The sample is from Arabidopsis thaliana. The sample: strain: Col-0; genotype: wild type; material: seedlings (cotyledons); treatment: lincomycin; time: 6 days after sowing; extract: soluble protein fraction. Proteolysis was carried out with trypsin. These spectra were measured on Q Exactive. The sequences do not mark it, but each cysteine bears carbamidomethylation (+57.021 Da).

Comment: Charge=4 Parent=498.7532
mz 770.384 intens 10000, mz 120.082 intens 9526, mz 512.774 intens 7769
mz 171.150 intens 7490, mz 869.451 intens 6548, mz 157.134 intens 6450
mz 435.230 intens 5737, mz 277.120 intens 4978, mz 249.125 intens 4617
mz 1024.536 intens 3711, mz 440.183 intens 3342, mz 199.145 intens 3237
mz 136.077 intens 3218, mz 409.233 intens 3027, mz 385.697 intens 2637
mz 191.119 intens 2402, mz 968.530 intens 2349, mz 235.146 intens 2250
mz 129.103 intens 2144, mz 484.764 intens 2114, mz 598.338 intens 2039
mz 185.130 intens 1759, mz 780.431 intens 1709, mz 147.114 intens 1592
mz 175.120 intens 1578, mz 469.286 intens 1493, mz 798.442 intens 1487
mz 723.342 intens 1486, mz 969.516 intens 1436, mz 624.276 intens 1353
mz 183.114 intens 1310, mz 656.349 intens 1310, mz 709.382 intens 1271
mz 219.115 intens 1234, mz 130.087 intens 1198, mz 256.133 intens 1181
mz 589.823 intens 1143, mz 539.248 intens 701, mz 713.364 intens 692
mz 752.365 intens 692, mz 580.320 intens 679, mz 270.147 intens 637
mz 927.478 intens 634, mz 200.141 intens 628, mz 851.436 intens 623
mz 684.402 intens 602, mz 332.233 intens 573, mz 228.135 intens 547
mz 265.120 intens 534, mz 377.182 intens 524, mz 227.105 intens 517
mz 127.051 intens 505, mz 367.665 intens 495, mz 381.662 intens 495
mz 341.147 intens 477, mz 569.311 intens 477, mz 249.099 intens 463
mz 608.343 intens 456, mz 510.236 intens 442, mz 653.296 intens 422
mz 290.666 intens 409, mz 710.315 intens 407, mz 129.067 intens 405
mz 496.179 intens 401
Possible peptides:
1) FEYVNGSQVVVGDEHGKK [99%]
Modifications: none | Monoisotopic mass: 1990.9749 Da | Error: +4.4 ppm | Backbone bonds with an ion: 13 of 17
Annotation: 120.082 immonium F | 129.103 y1-H2O | 130.087 y1-NH3 | 136.077 immonium Y | 147.114 y1 | 171.150 internal-VV-CO | 199.145 internal-VV | 200.141 internal-QV-CO | 228.135 internal-QV | 235.146 y4^2 | 249.125 a2 | 277.120 b2 | 290.666 y5-H2O^2 | 332.233 y3 | 377.182 y7-NH3^2 | 385.697 y7^2 | 435.230 y8^2 | 440.183 b3 | 469.286 y4 | 484.764 y9^2 | 539.248 b4 | 580.320 y5-H2O | 589.823 y11-NH3^2 | 598.338 y5 | 653.296 b5 | 710.315 b6 | 713.364 y6 | 752.365 y7-H2O | 770.384 y7 | 851.436 y8-H2O | 869.451 y8 | 968.530 y9